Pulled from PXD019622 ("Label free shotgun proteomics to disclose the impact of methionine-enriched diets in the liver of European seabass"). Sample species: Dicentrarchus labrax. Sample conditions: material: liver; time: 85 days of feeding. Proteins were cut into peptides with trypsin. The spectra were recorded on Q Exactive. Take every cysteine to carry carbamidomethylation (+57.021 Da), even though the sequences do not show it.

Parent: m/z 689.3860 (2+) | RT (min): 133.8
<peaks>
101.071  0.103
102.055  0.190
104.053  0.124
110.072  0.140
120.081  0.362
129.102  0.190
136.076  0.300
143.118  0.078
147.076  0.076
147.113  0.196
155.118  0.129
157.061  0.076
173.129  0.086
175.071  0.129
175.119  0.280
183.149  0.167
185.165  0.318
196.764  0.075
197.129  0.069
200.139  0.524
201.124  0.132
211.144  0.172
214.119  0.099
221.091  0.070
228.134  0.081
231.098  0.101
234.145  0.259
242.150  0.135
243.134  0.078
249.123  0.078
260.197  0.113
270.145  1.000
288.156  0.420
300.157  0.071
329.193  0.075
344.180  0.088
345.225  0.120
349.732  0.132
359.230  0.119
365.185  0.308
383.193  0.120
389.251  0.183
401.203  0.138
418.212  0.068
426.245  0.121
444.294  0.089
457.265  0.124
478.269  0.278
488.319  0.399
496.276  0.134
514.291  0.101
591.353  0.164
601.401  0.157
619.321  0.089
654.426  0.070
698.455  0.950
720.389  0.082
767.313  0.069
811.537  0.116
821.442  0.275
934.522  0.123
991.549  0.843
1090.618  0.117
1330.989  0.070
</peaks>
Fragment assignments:
- 102.06: imm. E
- 104.05: imm. M
- 129.10: y1-18
- 147.08: a2
- 147.11: y1
- 157.06: b2-18
- 175.07: b2
- 234.15: y2
- 270.15: b3-18
- 288.16: b3
- 344.18: int. LTE
- 365.19: y3
- 401.20: int. GLTE
- 457.27: int. LTEI
- 478.27: y4
- 496.28: y9^2
- 591.35: y5
- 720.39: y6
- 821.44: y7
- 934.52: y8
- 991.55: y9
- 1090.62: y10
ID: SSLVGLTEILMSK [confident]
PTMs: none | Formula: C60H108N14O20S | Bonds covered: 11 of 12 | Species: Dicentrarchus labrax | Observed mass: 1376.757 Da | Order taken from the database: none